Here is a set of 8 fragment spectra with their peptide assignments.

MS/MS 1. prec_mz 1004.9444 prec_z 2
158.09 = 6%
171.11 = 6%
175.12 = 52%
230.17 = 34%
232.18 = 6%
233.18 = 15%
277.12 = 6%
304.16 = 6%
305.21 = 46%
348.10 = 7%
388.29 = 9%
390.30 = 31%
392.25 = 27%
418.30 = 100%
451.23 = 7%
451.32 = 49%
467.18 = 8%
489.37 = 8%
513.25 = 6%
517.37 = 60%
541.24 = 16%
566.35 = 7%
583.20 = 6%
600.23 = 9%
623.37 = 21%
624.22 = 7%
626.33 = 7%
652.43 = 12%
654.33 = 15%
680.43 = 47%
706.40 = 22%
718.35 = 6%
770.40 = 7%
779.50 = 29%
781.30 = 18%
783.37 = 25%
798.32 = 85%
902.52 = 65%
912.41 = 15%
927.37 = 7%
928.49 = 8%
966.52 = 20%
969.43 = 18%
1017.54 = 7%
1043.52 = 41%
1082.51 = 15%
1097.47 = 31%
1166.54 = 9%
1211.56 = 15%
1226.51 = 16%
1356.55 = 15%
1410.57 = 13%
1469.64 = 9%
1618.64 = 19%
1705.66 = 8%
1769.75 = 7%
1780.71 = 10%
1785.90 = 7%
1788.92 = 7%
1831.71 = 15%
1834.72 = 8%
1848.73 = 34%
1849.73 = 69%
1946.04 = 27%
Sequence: [+304.2071]-SC[+45.9877]LEEGLEPTC[+45.9877]FER [0.90]
Ion assignments: {"158.09": "y1-NH3", "175.12": "y1", "304.16": "y2", "305.21": "cleaved tag", "348.10": "internal-PTC[+45.9877]", "392.25": "b1", "451.23": "y3", "513.25": "a2", "541.24": "b2", "583.20": "y4-NH3", "600.23": "y4", "624.22": "internal-PTC[+45.9877]FE", "626.33": "a3", "654.33": "b3", "781.30": "y6-NH3", "783.37": "b4", "798.32": "y6", "912.41": "b5", "927.37": "y7", "969.43": "b6", "1082.51": "b7", "1097.47": "y9", "1211.56": "b8", "1226.51": "y10"}

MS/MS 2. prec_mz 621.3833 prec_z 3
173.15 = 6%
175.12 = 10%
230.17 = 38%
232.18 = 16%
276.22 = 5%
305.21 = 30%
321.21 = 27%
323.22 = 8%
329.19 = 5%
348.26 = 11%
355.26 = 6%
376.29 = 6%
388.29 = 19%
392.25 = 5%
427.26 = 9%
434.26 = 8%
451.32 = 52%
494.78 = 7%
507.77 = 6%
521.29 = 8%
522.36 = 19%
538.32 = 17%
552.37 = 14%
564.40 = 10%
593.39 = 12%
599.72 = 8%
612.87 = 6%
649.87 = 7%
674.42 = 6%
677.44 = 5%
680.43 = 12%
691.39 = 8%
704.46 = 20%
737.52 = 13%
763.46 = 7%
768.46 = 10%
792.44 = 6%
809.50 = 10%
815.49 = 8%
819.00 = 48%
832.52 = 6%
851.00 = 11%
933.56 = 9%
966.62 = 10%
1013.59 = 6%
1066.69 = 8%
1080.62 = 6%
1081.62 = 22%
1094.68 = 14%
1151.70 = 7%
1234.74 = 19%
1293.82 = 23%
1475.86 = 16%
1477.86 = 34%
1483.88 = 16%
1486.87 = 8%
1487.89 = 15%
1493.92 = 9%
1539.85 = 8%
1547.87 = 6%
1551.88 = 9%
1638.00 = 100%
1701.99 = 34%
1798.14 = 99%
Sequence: [+304.2071]-K[+304.2071]QTQGM[+15.9949]IK[+304.2071] [0.90]
Ion assignments: {"305.21": "cleaved tag", "451.32": "y1", "564.40": "y2", "649.87": "b6++", "704.46": "y4-CH4SO", "737.52": "b1", "768.46": "y4", "832.52": "y5-CH4SO", "966.62": "b3", "1066.69": "a4", "1094.68": "b4", "1151.70": "b5", "1234.74": "b6-CH4SO"}

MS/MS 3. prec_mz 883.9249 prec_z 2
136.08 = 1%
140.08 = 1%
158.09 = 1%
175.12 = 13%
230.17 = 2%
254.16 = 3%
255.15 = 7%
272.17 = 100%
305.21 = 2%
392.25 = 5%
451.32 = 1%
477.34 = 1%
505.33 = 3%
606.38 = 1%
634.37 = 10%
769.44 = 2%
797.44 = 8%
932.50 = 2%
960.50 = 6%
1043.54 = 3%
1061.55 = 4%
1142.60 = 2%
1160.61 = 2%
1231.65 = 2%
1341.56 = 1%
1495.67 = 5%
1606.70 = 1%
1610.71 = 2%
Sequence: [+304.2071]-SLEYYTVAC[+45.9877]DPR [0.90]
Ion assignments: {"136.08": "imm. Y", "158.09": "y1-NH3", "175.12": "y1", "254.16": "y2-H2O", "255.15": "y2-NH3", "272.17": "y2", "305.21": "cleaved tag", "392.25": "b1", "477.34": "a2", "505.33": "b2", "606.38": "a3", "634.37": "b3", "769.44": "a4", "797.44": "b4", "932.50": "a5", "960.50": "b5", "1043.54": "b6-H2O", "1061.55": "b6", "1142.60": "b7-H2O", "1160.61": "b7", "1231.65": "b8", "1495.67": "b10"}

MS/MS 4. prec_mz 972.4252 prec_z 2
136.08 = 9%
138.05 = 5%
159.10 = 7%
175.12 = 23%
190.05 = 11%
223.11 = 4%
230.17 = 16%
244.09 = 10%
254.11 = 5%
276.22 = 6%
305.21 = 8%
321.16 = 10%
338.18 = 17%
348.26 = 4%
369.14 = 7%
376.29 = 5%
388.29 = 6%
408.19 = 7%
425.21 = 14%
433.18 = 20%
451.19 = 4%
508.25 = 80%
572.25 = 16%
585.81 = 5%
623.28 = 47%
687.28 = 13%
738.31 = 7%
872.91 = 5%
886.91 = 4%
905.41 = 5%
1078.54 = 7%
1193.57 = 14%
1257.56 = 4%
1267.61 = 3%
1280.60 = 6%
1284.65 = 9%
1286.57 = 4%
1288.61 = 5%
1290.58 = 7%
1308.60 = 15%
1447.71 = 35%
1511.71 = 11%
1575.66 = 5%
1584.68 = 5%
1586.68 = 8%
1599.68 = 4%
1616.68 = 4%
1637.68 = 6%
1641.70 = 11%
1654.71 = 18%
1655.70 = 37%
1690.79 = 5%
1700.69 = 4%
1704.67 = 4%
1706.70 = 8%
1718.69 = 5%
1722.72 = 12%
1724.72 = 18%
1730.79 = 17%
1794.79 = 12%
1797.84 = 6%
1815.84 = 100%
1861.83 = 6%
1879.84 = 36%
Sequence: [+42.0106]-M[+15.9949]QDYNK[+304.2071]DDM[+15.9949]SYR [0.99]
Ion assignments: {"136.08": "imm. Y", "175.12": "y1", "190.05": "b1", "254.11": "b2-CH4SO", "305.21": "cleaved tag", "321.16": "y2-NH3", "338.18": "y2", "369.14": "b3-CH4SO", "408.19": "y3-NH3", "425.21": "y3", "508.25": "y4-CH4SO", "572.25": "y4", "623.28": "y5-CH4SO", "687.28": "y5", "738.31": "y6-CH4SO", "1078.54": "b6-CH4SO", "1193.57": "b7-CH4SO", "1257.56": "b7", "1284.65": "y8-CH4SO", "1308.60": "b8-CH4SO", "1447.71": "y9-CH4SO", "1511.71": "y9", "1690.79": "y11-CH4SO"}

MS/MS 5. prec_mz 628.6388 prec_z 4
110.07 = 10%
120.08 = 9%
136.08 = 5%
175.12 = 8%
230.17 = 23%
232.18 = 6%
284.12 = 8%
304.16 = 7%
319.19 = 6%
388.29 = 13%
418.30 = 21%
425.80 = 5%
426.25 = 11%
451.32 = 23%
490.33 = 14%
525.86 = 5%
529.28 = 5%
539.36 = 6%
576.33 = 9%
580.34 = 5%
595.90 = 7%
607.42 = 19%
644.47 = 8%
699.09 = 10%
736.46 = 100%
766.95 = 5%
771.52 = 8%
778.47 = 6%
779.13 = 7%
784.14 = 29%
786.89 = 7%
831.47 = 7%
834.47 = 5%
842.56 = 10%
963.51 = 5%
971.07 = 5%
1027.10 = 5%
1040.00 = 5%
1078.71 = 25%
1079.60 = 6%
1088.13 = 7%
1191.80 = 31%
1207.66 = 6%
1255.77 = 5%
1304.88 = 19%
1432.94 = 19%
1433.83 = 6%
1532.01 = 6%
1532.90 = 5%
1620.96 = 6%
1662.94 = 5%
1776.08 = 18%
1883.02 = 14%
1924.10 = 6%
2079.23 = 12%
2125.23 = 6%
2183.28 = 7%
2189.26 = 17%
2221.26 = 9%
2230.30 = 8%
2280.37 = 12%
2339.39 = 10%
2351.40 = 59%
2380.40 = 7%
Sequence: [+304.2071]-LK[+304.2071]EVLLQVEDERK[+304.2071] [0.99]
Ion assignments: {"418.30": "b1", "425.80": "b2++", "426.25": "y4++", "451.32": "y1", "490.33": "b3++", "607.42": "y2", "736.46": "y3", "766.95": "y10++", "831.47": "y11++", "834.47": "y4-NH3", "963.51": "y5-NH3", "1078.71": "b4", "1079.60": "y6", "1191.80": "b5", "1207.66": "y7", "1304.88": "b6", "1432.94": "b7", "1433.83": "y9", "1532.01": "b8", "1532.90": "y10", "1776.08": "b10"}

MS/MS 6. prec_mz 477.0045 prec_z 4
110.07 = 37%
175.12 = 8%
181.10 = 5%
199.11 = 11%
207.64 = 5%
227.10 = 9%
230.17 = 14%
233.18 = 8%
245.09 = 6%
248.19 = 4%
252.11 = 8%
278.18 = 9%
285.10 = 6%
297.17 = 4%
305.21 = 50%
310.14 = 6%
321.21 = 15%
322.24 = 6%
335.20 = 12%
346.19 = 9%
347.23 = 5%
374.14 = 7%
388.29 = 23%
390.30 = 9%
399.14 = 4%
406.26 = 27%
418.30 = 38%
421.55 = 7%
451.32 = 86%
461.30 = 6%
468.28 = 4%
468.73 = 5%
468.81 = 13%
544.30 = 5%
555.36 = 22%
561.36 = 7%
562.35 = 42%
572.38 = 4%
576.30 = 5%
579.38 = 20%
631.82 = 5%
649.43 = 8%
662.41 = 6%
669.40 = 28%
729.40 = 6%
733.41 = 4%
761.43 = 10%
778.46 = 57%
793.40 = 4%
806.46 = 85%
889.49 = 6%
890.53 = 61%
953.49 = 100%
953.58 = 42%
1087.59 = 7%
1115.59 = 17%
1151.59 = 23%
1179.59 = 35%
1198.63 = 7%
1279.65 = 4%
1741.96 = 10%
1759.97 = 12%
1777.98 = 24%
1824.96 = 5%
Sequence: [+304.2071]-IHNHM[+15.9949]PEM[+15.9949]QK[+304.2071] [0.99]
Ion assignments: {"110.07": "imm. H", "199.11": "internal-PE-CO", "227.10": "internal-PE", "245.09": "internal-M[+15.9949]P", "252.11": "internal-HN", "278.18": "b2++", "285.10": "internal-HM[+15.9949]", "305.21": "cleaved tag", "335.20": "b3++", "374.14": "internal-M[+15.9949]PE", "390.30": "a1", "399.14": "internal-NHM[+15.9949]", "418.30": "b1", "451.32": "y1", "468.73": "b5-NH3++", "555.36": "b2", "561.36": "y2-H2O", "562.35": "y2-NH3", "579.38": "y2", "662.41": "y3-CH4SO", "669.40": "b3", "778.46": "a4", "806.46": "b4", "889.49": "b5-CH4SO", "953.49": "b5", "1115.59": "b7-CH4SO", "1151.59": "a7", "1179.59": "b7"}

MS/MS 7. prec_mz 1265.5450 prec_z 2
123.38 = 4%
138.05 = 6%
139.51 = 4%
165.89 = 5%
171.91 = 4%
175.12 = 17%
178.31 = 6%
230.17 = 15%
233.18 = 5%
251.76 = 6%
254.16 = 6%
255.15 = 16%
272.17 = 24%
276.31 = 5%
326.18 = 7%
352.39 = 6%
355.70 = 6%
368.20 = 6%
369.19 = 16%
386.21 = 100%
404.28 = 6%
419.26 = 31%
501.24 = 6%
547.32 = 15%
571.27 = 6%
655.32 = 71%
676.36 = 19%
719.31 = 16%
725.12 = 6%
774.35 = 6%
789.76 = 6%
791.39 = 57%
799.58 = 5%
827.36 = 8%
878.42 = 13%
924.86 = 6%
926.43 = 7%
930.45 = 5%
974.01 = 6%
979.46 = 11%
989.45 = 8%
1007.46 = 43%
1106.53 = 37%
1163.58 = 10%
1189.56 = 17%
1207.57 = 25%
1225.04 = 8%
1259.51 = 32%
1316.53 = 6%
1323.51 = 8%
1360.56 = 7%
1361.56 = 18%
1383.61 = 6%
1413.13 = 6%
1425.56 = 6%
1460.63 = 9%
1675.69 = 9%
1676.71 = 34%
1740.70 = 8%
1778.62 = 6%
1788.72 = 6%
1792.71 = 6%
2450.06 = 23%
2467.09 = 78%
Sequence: [+304.2071]-NQEDSEVTPSC[+45.9877]VGDM[+15.9949]ADNPR [0.90]
Ion assignments: {"175.12": "y1", "254.16": "y2-H2O", "255.15": "y2-NH3", "272.17": "y2", "368.20": "y3-H2O", "369.19": "y3-NH3", "386.21": "y3", "419.26": "b1", "501.24": "y4", "547.32": "b2", "655.32": "y6-CH4SO", "676.36": "b3", "719.31": "y6", "791.39": "b4", "827.36": "y8-CH4SO", "878.42": "b5", "926.43": "y9-CH4SO", "979.46": "a6", "989.45": "b6-H2O", "1007.46": "b6", "1106.53": "b7", "1189.56": "b8-H2O", "1207.57": "b8", "1259.51": "y12-CH4SO", "1323.51": "y12", "1360.56": "y13-CH4SO"}

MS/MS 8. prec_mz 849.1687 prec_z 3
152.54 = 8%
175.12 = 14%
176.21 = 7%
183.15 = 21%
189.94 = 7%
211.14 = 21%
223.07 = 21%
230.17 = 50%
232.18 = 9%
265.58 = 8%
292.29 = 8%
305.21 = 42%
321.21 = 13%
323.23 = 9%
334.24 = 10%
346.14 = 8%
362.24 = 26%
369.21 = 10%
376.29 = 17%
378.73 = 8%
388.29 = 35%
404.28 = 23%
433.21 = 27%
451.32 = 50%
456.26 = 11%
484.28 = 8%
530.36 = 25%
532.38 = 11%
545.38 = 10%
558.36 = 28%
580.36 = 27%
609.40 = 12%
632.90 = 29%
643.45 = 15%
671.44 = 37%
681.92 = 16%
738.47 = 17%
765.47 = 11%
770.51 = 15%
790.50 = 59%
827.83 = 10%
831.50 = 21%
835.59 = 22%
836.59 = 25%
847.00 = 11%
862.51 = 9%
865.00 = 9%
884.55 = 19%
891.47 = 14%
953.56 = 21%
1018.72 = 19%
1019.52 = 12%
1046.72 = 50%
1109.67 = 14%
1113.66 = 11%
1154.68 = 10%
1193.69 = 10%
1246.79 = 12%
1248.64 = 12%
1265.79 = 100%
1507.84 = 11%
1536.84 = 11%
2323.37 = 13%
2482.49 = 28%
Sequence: [+304.2071]-GPVLVNM[+15.9949]EK[+304.2071]YPIEK[+304.2071] [0.99]
Ion assignments: {"305.21": "cleaved tag", "334.24": "a1", "362.24": "b1", "451.32": "y1", "530.36": "a3", "558.36": "b3", "580.36": "y2", "643.45": "a4", "671.44": "b4", "770.51": "b5", "790.50": "y4", "827.83": "precursor-CH4SO+++", "884.55": "b6", "953.56": "y5"}

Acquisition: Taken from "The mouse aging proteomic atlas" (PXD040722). Organism(s): Mus musculus. The enzyme used for digestion was trypsin. The measurements were made on Orbitrap Fusion Lumos.